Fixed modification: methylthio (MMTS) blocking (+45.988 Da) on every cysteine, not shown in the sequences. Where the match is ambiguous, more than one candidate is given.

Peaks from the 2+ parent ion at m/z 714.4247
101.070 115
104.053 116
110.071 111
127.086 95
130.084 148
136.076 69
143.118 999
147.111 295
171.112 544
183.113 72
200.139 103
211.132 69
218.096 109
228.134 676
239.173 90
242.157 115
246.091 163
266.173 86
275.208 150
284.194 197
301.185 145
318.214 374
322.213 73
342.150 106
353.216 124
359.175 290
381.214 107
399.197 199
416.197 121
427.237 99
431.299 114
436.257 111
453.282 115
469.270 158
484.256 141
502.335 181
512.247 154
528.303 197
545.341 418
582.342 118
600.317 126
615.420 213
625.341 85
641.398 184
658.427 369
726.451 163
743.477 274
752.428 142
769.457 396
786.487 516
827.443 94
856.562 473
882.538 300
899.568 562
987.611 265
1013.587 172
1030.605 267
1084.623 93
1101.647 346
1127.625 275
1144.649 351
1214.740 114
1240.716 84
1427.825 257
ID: GILNMLQINIK[Carbamyl]K (85%)
Matched intensity: 63%; Bonds covered: 10 of 11; Measured neutral mass: 1426.835 Da
Identified fragments:
  101.07 immonium Q
  104.05 immonium M
  130.08 y1-NH3
  143.12 a2
  147.11 y1
  171.11 b2
  200.14 int(LN-CO)
  218.10 int(NM-CO)
  228.13 int(LN)
  246.09 int(NM)
  284.19 b3
  301.19 y2-NH3
  318.21 y2
  359.18 int(LNM)
  381.21 b4-NH3
  431.30 y3
  512.25 b5-NH3
  545.34 y4
  625.34 b6-NH3
  641.40 y5-NH3
  658.43 y5
  769.46 y6-NH3
  786.49 y6
  882.54 y7-NH3
  899.57 y7
  1013.59 y8-NH3
  1030.61 y8
  1127.63 y9-NH3
  1144.65 y9
  1240.72 y10-NH3

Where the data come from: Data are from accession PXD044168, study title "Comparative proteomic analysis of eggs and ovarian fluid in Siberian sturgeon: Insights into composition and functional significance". The material is from Acipenser baerii. Comparative proteomic study of eggs and ovarian fluid collected from the same five hormonally stimulated Siberian sturgeon females in the spawning season. The aim was to characterise the protein composition of both materials and identify differentially abundant proteins and their functions. Digestion: trypsin. The spectra were recorded on Orbitrap Exploris 480.